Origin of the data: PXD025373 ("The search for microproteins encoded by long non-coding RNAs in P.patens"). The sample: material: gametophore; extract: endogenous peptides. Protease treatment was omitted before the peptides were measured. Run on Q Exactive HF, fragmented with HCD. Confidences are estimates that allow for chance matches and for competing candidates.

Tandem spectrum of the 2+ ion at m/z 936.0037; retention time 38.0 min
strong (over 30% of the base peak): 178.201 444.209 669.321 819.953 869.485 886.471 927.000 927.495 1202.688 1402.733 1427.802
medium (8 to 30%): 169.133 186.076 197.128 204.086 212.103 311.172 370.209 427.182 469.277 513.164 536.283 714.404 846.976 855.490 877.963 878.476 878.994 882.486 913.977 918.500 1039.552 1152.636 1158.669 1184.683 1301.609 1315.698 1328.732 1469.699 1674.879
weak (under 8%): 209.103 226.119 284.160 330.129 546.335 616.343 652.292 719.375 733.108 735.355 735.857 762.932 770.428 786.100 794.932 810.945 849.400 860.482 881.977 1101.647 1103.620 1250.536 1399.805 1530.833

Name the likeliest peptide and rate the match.
VPSGKSYIRLTPQPNVD (almost certain, 99%)

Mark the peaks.
* 444.209 = y4
* 669.321 = y6
* 1039.552 = y9
* 1152.636 = y10
* 1315.698 = y11
* 1402.733 = y12
* 1530.833 = y13
* 1674.879 = y15
* 886.471 = y16(2+)
* 197.128 = b2
* 284.160 = b3
* 469.277 = b5
* 719.375 = b7
* 1101.647 = b10
* 1202.688 = b11
* 1427.802 = b13
* 714.404 = b13(2+)
* 762.932 = b14(2+)
* 819.953 = b15(2+)
* 869.485 = b16(2+)
* 330.129 = y3-NH3
* 427.182 = y4-NH3
* 652.292 = y6-NH3
* 877.963 = y16-NH3(2+)
* 1184.683 = b11-H2O
* 810.945 = b15-H2O(2+)
* 860.482 = b16-H2O(2+)
* 169.133 = a2
* 1399.805 = a13
* 927.000 = precursor-H2O(2+)
* 927.495 = precursor-NH3(2+)
* 212.103 = internal-PN
* 226.119 = internal-PQ
* 311.172 = internal-PNV
* 370.209 = internal-PSGK
* 536.283 = internal-PQPNV